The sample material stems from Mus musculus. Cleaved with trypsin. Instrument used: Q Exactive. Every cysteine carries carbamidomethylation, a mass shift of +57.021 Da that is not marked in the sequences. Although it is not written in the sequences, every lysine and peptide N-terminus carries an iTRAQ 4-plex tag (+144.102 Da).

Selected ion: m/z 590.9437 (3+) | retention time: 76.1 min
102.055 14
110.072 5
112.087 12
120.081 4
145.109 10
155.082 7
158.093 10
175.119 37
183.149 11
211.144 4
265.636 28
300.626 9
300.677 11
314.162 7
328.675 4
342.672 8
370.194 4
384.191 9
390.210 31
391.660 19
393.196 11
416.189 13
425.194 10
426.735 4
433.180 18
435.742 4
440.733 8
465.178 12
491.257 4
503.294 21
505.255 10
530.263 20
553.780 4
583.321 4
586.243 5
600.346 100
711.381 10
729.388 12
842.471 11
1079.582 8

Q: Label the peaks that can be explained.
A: [(600.346, "y6+"), (175.119, "y1+"), (390.210, "y4+"), (265.636, "b3-H3PO4++"), (503.294, "y5+"), (530.263, "b3-H3PO4+"), (391.660, "b5++"), (102.055, "Imm-E"), (416.189, "b6-H3PO4++"), (112.087, "Imm-R-NH3"), (729.388, "y7+"), (465.178, "b6++"), (300.677, "y6++"), (183.149, "int. PL-CO"), (842.471, "y8+"), (711.381, "y7-H2O+"), (158.093, "y1-NH3+"), (145.109, "tag ion"), (1079.582, "y11-CH4SO+"), (342.672, "b5-H3PO4++"), (314.162, "b4-H3PO4++"), (155.082, "int. PG"), (586.243, "b8++"), (211.144, "int. PL"), (583.321, "y6-NH3+")]

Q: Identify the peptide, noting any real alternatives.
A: CRS(ph)PGM(ox)LEPLGSAR
Match confidence: 99%
Alternatives: none

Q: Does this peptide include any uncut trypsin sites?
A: The missed-cleavage count is 1, with no cut after R2.

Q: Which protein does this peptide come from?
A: Serine/arginine repetitive matrix protein 2 (Srrm2, Q8BTI8), residues 2082 to 2095.

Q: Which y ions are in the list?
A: y1, y4, y5, y6, y7 and y8.

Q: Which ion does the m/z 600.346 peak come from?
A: m/z 600.346 represents y6+, namely the last 6 residues (PLGSAR), charge 1+.